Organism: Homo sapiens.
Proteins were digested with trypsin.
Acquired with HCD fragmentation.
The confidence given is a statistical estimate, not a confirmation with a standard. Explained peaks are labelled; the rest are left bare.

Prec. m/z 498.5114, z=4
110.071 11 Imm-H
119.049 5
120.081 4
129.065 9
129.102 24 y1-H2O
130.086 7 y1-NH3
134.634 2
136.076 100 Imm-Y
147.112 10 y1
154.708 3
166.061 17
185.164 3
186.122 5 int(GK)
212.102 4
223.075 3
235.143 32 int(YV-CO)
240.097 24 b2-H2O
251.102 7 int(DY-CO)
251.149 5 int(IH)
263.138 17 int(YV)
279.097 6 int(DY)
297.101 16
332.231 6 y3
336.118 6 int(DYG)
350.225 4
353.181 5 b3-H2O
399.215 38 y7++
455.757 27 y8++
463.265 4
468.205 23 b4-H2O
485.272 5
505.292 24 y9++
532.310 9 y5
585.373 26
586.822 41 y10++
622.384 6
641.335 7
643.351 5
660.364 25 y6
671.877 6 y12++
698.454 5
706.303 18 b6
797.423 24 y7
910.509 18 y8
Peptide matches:
* Q[Deamidated]QLDYGIYVIHQAEGKK (0.60)
* QQ[Deamidated]LDYGIYVIHQAEGKK (0.35)
Localization is not certain.
From protein: Beta-1,4-galactosyltransferase 4 (B4GALT4, O60513); Protein's organism: Homo sapiens; Observed mass: 1990.016 Da